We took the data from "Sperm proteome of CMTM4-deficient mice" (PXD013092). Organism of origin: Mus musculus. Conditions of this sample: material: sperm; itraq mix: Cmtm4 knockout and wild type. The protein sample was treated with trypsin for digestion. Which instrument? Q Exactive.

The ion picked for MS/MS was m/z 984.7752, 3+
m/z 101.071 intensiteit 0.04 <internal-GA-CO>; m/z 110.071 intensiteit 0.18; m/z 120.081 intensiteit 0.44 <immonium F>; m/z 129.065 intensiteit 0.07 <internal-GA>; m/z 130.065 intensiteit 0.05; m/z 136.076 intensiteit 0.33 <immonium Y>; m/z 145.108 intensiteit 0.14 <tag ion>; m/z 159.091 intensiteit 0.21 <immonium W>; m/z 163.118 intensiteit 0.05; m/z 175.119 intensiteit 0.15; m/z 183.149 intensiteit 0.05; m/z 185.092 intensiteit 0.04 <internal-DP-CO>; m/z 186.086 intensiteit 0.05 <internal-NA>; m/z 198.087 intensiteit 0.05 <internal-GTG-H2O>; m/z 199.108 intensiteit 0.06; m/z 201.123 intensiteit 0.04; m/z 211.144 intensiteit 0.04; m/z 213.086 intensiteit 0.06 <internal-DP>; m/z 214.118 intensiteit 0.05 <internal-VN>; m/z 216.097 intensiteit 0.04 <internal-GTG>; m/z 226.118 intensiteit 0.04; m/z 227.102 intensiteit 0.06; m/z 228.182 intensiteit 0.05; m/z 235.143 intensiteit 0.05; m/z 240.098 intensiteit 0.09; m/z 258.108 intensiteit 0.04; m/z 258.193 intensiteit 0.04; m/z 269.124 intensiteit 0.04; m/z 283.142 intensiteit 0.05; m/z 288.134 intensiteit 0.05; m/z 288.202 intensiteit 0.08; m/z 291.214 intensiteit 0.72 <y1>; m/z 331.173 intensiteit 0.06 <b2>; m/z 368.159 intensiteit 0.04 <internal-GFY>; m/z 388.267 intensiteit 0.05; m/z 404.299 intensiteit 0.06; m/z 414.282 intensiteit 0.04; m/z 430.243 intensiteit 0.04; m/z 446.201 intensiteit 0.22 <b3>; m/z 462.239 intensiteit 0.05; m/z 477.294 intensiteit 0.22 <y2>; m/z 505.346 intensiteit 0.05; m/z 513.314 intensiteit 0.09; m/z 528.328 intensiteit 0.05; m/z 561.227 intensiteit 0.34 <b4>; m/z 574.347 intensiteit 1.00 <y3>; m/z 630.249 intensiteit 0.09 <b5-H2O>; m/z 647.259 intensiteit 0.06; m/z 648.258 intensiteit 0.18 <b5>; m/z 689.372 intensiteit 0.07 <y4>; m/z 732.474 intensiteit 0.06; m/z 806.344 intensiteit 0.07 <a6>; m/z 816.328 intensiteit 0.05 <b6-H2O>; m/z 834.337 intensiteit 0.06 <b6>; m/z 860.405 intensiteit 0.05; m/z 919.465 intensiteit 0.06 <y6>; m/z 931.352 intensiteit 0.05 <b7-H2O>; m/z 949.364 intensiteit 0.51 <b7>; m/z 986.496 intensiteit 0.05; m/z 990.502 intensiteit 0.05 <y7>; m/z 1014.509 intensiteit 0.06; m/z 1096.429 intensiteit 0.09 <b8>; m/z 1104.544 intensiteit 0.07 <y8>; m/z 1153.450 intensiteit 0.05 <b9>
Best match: [+144.1021]-GEDDSWDFGTGAGFYVNATEDPWK[+144.1021] - firm, 99%
Mods: an iTRAQ 4-plex tag on the N-terminus and an iTRAQ 4-plex tag on K24 | Calculated mass: 2951.3130 Da | Taxon: Mus musculus